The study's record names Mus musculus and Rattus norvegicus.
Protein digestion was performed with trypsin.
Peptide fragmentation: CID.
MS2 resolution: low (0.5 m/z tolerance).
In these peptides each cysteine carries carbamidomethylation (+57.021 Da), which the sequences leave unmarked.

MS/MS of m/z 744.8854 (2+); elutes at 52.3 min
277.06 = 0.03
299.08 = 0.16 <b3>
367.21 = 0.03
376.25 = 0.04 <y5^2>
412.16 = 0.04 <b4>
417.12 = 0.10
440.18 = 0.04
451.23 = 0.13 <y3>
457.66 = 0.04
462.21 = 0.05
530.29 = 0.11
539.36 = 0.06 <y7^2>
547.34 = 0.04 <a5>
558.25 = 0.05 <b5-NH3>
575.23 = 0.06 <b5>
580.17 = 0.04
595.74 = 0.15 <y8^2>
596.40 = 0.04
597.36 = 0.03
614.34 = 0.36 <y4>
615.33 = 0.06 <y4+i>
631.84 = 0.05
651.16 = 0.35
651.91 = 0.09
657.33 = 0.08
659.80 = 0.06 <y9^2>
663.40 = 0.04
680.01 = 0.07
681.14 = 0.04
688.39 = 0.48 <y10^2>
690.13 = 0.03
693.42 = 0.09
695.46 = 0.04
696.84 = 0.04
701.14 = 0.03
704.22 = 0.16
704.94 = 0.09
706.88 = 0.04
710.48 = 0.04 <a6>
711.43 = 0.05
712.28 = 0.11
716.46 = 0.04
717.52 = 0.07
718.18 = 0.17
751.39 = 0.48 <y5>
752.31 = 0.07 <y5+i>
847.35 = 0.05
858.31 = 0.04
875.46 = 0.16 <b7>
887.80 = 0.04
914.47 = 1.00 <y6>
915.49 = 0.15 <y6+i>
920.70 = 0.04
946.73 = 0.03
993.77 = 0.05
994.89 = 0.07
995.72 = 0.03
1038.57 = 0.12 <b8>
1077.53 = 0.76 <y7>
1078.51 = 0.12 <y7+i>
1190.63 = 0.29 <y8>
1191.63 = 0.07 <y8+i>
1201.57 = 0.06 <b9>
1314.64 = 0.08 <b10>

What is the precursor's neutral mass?
Multiplying (m/z − 1.00728) by 2 gives a neutral mass of 1487.756 Da.

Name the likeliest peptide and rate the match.
  IGQLYYHYYLR (confident, 99%)

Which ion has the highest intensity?
m/z 914.47 corresponds to y6, i.e. the last 6 residues (YHYYLR), charge 1+.

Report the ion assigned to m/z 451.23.
That peak, m/z 451.23, is y3: the last 3 residues (YLR), charge 1+.

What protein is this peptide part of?
Protein SCAI (Scai, Q8C8N2, Mus musculus), residues 130 to 140 (shared; other genes: 1).

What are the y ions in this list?
y3, y4, y5, y6, y7, y8, y9 and y10.